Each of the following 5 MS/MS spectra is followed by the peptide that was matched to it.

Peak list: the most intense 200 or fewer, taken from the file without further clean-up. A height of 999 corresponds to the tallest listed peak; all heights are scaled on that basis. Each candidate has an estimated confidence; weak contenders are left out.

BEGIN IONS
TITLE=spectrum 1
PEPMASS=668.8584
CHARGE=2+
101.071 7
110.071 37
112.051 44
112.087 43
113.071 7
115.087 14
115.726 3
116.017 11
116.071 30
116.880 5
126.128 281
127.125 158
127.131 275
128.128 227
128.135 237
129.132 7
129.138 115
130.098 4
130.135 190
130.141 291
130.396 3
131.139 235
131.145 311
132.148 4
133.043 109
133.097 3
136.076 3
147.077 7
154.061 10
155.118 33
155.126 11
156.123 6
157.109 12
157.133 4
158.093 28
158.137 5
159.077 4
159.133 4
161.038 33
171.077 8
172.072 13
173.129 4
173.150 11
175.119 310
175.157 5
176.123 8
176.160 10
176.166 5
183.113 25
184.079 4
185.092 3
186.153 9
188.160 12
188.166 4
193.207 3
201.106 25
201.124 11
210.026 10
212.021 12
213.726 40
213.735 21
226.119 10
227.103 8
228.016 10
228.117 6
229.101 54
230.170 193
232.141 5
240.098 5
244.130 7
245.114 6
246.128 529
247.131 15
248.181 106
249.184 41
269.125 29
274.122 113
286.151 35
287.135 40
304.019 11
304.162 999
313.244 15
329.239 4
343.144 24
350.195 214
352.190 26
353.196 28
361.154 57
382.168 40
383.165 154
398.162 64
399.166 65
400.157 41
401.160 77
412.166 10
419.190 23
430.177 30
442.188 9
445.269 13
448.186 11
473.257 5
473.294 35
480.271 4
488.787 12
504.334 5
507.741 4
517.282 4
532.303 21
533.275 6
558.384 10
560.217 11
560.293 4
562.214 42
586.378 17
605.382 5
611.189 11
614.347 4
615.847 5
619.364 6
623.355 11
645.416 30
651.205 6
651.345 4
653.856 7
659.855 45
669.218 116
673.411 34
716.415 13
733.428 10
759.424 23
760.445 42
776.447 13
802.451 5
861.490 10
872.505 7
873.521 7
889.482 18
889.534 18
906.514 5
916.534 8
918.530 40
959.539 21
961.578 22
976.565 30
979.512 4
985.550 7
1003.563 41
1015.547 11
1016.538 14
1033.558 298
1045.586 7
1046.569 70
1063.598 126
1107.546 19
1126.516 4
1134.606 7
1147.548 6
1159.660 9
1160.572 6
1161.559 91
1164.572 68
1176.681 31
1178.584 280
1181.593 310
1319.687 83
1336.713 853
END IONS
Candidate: C(cam)LSSLK(tmt)DER
Chance of being right: 99%
Elemental formula: C52[13C]4H98N15[15N]O19S; Mass error: +0.2 ppm; Taxon: Homo sapiens; Neutral mass: 1335.702 Da; Order not shown by the fragments: none
Peak annotations: 304.162 [y2], 1336.713 [parent], 246.128 [a2], 131.145 [tag reporter], 175.119 [y1], 1033.558 [b7], 130.141 [tag reporter], 126.128 [tag reporter], 127.131 [tag reporter], 128.135 [tag reporter], 131.139 [tag reporter], 128.128 [tag reporter], 230.170 [tag ion], 130.135 [tag reporter], 127.125 [tag reporter], 1063.598 [y7], 129.138 [tag reporter], 274.122 [b2], 133.043 [a1], 1046.569 [y7-NH3], 361.154 [b3], 659.855 [parent-H2O++], 112.087 [immonium R-NH3], 918.530 [b6], 287.135 [y2-NH3], 286.151 [y2-H2O], 473.294 [K(tmt)D internal], 673.411 [SLK(tmt)D internal], 1176.681 [y8], 430.177 [b4-H2O], 645.416 [SSLK(tmt) internal], 976.565 [y6], 158.093 [y1-NH3], 183.113 [LS-H2O internal], 343.144 [b3-H2O], 419.190 [y3], 759.424 [y4-NH3], 532.303 [y7++], 959.539 [y6-NH3], 889.534 [y5], 586.378 [LK(tmt)D internal], 247.131 [a2 isotope], 1016.538 [b7-NH3], 776.447 [y4], 445.269 [y5++], 157.109 [y1-H2O], 488.787 [y6++], 201.124 [LS internal], 448.186 [b4], 1015.547 [b7-H2O], 558.384 [SLK(tmt) internal], 1159.660 [y8-NH3], 176.123 [y1 isotope], 129.132 [tag reporter], 1045.586 [y7-H2O], 872.505 [y5-NH3], 132.148 [tag reporter isotope], 480.271 [y6-NH3++], 517.282 [b7++], 173.129 [LS-CO internal]

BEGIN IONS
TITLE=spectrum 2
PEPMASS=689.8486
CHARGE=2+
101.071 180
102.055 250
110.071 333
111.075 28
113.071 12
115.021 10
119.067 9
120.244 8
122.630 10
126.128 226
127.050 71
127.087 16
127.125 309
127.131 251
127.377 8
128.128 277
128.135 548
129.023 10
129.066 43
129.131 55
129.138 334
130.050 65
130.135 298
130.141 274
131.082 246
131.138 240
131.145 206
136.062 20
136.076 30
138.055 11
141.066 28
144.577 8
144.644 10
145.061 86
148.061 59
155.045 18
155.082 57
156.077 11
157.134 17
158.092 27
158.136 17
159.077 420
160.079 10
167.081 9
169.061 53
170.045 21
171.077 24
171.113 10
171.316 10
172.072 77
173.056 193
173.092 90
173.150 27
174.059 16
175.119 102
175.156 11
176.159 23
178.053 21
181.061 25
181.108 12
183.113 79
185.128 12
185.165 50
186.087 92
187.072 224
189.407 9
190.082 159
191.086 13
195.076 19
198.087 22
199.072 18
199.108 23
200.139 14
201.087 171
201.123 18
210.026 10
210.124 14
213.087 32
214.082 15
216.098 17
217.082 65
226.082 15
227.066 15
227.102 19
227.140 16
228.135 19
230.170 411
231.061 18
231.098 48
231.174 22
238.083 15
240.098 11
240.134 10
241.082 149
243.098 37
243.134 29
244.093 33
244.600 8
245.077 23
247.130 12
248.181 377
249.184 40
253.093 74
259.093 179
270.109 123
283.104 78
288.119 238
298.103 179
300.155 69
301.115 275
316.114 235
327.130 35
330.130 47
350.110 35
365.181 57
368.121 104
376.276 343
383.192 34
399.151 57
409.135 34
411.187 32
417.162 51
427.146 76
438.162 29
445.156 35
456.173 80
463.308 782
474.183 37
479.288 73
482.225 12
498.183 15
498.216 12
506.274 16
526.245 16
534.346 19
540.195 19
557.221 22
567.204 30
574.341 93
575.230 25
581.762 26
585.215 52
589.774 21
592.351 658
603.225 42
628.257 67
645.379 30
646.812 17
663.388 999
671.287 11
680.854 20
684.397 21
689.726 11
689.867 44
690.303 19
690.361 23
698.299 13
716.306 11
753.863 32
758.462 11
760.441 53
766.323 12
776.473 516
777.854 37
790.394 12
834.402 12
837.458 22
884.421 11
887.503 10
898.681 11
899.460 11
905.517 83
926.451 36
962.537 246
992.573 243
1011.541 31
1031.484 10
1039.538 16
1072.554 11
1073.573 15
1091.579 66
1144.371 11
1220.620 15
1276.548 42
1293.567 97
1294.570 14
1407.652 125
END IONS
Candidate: SAEEGELAESK(tmt)
Chance of being right: 99%
Elemental formula: C54[13C]4H96N13[15N]O24; Mass error: +0.0 ppm; Taxon: Homo sapiens; Neutral mass: 1377.683 Da; Order not shown by the fragments: S1-A2
Peak annotations: 663.388 [y4], 463.308 [y2], 592.351 [y3], 128.135 [tag reporter], 776.473 [y5], 159.077 [b2], 230.170 [tag ion], 376.276 [y1], 129.138 [tag reporter], 127.125 [tag reporter], 130.135 [tag reporter], 128.128 [tag reporter], 130.141 [tag reporter], 127.131 [tag reporter], 102.055 [immonium E], 962.537 [y7], 131.138 [tag reporter], 288.119 [b3], 316.114 [EEG internal], 126.128 [tag reporter], 187.072 [EG internal], 131.145 [tag reporter], 298.103 [EEG-H2O internal], 259.093 [EE internal], 201.087 [AE internal], 241.082 [EE-H2O internal], 270.109 [b3-H2O], 574.341 [y3-H2O], 173.092 [AE-CO internal], 905.517 [y6], 456.173 [b5-H2O], 300.155 [GEL internal], 1091.579 [y8], 217.082 [ES internal], 399.151 [b4-H2O], 129.131 [tag reporter], 169.061 [EG-H2O internal], 585.215 [b6-H2O], 417.162 [b4], 231.098 [EE-CO internal], 330.130 [AEE internal], 603.225 [b6], 474.183 [b5], 445.156 [EEGE internal], 645.379 [y4-H2O], 243.134 [EL internal], 141.066 [b2-H2O], 575.230 [a6], 231.174 [tag ion isotope], 199.072 [ES-H2O internal], 157.134 [LA-CO internal], 1220.620 [y9], 1073.573 [y8-H2O], 698.299 [b7-H2O], 185.128 [LA internal], 758.462 [y5-H2O], 716.306 [b7], 887.503 [y6-H2O], 160.079 [b2 isotope]

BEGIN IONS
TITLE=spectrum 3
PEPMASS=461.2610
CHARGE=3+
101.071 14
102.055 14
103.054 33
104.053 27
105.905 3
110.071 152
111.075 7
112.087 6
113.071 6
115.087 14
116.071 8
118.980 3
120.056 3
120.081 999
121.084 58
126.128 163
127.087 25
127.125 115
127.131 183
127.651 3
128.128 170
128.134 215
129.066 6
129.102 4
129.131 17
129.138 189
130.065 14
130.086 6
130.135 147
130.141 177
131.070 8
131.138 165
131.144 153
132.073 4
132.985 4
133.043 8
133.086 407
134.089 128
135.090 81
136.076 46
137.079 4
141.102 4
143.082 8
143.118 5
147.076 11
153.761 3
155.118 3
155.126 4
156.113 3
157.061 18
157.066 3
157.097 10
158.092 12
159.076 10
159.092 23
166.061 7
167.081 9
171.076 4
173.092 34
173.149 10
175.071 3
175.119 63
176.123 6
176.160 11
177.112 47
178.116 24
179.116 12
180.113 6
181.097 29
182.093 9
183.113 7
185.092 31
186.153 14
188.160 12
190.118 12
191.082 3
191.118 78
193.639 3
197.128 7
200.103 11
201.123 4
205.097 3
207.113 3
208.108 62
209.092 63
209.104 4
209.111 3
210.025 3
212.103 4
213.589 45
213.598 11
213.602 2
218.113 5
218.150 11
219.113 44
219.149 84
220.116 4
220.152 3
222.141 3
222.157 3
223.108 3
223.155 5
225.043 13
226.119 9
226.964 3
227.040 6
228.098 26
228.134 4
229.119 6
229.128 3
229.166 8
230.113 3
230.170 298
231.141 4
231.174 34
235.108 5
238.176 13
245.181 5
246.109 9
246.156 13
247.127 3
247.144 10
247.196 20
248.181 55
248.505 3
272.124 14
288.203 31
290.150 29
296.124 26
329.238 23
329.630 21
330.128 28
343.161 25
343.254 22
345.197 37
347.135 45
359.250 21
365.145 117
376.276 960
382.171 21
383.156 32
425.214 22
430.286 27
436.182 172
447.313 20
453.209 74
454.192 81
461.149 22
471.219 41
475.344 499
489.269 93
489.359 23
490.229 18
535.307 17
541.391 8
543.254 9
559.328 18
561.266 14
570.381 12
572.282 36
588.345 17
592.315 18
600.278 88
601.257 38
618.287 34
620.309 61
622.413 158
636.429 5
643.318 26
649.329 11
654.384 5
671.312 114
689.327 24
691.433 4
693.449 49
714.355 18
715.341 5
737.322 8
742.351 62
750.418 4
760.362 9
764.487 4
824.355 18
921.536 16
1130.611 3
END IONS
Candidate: QPSSAFAAFVK(tmt)
Chance of being right: 99%
Elemental formula: C62[13C]4H101N14[15N]O17; Mass error: +0.5 ppm; Taxon: Homo sapiens; Neutral mass: 1380.761 Da; Order not shown by the fragments: Q1-P2, S3-A5
Peak annotations: 120.081 [immonium F], 376.276 [y1], 475.344 [y2], 230.170 [tag ion], 128.134 [tag reporter], 129.138 [tag reporter], 127.131 [tag reporter], 130.141 [tag reporter], 128.128 [tag reporter], 131.138 [tag reporter], 126.128 [tag reporter], 622.413 [y3], 131.144 [tag reporter], 130.135 [tag reporter], 127.125 [tag reporter], 671.312 [b7-H2O], 600.278 [b6-H2O], 219.149 [FV-CO internal], 454.192 [b5-NH3], 191.118 [AF-CO internal], 453.209 [b5-H2O], 209.092 [b2-NH3], 742.351 [b8-H2O], 208.108 [b2-H2O], 121.084 [immonium F isotope], 693.449 [y4], 219.113 [AF internal], 471.219 [b5], 601.257 [b6-NH3], 618.287 [b6], 231.174 [tag ion isotope], 383.156 [b4-NH3], 185.092 [PS internal], 290.150 [AFA internal], 296.124 [b3-NH3], 228.098 [SSA-H2O internal], 343.161 [PSSA internal], 689.327 [b7], 359.250 [y1-NH3], 382.171 [b4-H2O], 490.229 [PSSAF internal], 157.061 [SS-H2O internal], 129.131 [tag reporter], 115.087 [AA-CO internal], 561.266 [PSSAFA internal], 101.071 [a1], 272.124 [PSS internal], 238.176 [y2++], 147.076 [SS-CO internal], 157.097 [PS-CO internal], 159.076 [SA internal], 247.144 [FV internal], 226.119 [b2], 246.109 [SSA internal], 760.362 [b8], 167.081 [PS-H2O internal], 143.082 [AA internal], 764.487 [y5], 220.116 [AF internal isotope], 209.111 [b2-H2O isotope], 220.152 [FV-CO internal isotope], 175.071 [SS internal]

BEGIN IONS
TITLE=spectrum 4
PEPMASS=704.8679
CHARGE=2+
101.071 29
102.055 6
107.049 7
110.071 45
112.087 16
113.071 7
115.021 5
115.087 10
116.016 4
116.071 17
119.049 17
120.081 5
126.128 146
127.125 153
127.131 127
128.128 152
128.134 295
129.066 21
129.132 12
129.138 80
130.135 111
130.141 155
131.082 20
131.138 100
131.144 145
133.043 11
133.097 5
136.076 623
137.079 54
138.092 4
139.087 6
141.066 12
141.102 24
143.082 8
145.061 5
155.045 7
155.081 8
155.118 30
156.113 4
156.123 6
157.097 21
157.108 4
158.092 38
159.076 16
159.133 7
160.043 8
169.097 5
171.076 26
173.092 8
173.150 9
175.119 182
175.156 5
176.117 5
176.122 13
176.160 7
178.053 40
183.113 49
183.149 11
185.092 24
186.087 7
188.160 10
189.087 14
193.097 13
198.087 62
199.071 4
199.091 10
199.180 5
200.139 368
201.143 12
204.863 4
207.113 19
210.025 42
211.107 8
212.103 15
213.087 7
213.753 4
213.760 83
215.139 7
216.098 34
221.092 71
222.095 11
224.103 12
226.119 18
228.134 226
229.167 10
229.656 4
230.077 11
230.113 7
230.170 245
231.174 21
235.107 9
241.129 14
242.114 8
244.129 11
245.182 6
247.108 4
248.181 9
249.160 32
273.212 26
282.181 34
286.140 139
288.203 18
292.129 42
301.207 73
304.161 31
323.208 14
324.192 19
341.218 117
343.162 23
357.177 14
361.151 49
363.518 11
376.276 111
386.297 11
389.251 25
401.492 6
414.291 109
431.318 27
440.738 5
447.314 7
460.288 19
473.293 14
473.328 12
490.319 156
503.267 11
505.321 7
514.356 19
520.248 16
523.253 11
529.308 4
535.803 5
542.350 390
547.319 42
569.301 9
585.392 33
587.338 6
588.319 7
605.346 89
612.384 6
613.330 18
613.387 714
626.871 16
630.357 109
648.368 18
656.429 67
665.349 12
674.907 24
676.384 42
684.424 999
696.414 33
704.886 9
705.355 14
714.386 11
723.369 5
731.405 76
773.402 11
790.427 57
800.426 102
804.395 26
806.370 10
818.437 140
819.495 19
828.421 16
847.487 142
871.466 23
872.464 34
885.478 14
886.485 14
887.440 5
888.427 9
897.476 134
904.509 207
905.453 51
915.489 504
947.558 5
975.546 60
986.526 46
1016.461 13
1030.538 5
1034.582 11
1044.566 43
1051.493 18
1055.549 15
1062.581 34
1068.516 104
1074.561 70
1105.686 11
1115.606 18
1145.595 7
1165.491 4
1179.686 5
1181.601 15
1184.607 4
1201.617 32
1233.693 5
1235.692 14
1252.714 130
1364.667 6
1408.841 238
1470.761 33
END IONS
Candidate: NLIYDNADNK(tmt)
Chance of being right: 99%
Elemental formula: C58[13C]4H98N15[15N]O21; Mass error: +1.1 ppm; Taxon: Homo sapiens; Neutral mass: 1407.721 Da; Order not shown by the fragments: N1-L2
Peak annotations: 136.076 [immonium Y], 200.139 [a2], 128.134 [tag reporter], 230.170 [tag ion], 228.134 [b2], 490.319 [y2], 130.141 [tag reporter], 127.125 [tag reporter], 128.128 [tag reporter], 126.128 [tag reporter], 131.144 [tag reporter], 127.131 [tag reporter], 341.218 [b3], 376.276 [y1], 130.135 [tag reporter], 1068.516 [y7], 131.138 [tag reporter], 605.346 [y3], 129.138 [tag reporter], 790.427 [y5], 137.079 [immonium Y isotope], 905.453 [y6], 676.384 [y4], 804.395 [b7], 231.174 [tag ion isotope], 324.192 [b3-NH3], 1051.493 [y7-NH3], 1181.601 [y8], 323.208 [b3-H2O], 473.293 [y2-NH3], 129.132 [tag reporter], 201.143 [a2 isotope], 773.402 [y5-NH3], 888.427 [y6-NH3], 211.107 [b2-NH3], 588.319 [y3-NH3], 587.338 [y3-H2O], 887.440 [y6-H2O]

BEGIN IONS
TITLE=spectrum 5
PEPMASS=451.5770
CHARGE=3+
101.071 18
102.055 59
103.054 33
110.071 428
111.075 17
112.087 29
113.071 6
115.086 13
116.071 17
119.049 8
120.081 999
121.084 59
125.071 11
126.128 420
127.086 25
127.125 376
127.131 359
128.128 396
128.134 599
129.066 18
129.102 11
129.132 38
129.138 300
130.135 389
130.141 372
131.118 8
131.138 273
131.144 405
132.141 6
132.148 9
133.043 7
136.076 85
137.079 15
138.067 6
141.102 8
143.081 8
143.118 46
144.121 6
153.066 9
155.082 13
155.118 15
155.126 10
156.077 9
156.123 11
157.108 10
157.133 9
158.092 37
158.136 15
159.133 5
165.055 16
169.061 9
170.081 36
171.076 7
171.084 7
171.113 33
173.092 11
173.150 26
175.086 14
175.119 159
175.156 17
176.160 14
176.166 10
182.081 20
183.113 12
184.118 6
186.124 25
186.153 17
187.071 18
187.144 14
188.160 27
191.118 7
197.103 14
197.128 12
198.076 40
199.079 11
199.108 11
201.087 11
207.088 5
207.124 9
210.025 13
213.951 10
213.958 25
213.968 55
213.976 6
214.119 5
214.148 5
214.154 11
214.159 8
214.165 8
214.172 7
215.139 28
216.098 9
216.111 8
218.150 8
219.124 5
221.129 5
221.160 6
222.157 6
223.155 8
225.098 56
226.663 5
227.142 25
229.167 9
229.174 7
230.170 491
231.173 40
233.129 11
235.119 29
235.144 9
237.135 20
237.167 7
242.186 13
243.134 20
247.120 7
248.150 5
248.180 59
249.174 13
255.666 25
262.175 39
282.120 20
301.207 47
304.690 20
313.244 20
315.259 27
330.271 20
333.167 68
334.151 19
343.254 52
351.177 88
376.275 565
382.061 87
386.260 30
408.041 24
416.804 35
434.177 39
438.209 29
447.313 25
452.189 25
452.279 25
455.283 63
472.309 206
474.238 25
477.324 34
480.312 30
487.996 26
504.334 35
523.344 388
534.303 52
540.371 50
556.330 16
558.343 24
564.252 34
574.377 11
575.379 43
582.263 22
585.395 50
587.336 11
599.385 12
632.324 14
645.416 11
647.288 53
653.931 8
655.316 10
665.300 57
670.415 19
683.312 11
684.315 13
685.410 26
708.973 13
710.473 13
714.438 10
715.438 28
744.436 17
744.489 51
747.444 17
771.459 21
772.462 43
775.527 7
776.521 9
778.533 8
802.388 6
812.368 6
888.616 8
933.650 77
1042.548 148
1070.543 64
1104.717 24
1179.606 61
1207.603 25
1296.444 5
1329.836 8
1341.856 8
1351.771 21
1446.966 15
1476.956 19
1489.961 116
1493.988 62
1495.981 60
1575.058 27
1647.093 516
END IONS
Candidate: NVHSGSTFFK(tmt)
Chance of being right: 99%
Elemental formula: C59[13C]4H94N15[15N]O17; Mass error: +0.3 ppm; Taxon: Homo sapiens; Neutral mass: 1351.709 Da; Order not shown by the fragments: N1-V2, G5-S6
Peak annotations: 120.081 [immonium F], 128.134 [tag reporter], 376.275 [y1], 230.170 [tag ion], 110.071 [immonium H], 126.128 [tag reporter], 131.144 [tag reporter], 128.128 [tag reporter], 130.135 [tag reporter], 523.344 [y2], 127.125 [tag reporter], 130.141 [tag reporter], 127.131 [tag reporter], 129.138 [tag reporter], 131.138 [tag reporter], 351.177 [b3], 333.167 [b3-H2O], 121.084 [immonium F isotope], 665.300 [b7-H2O], 231.173 [tag ion isotope], 262.175 [y2++], 129.132 [tag reporter], 564.252 [b6-H2O], 438.209 [b4], 186.124 [a2], 582.263 [b6], 771.459 [y4], 282.120 [HSG internal], 670.415 [y3], 334.151 [b3-NH3], 111.075 [immonium H isotope], 683.312 [b7], 655.316 [a7], 132.148 [tag reporter isotope], 132.141 [tag reporter isotope], 812.368 [b8-H2O], 214.119 [b2]

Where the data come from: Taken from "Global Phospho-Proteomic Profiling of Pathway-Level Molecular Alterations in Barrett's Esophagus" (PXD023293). The sample derives from Homo sapiens. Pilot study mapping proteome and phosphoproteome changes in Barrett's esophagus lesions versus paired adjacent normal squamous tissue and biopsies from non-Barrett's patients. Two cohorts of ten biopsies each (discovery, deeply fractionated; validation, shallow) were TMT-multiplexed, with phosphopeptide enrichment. Digestion of the proteins employed trypsin. For these measurements the instrument was Q Exactive HF-X. Peaks come from MaxQuant's processed lists, in which most multiply charged fragments are given as 1+.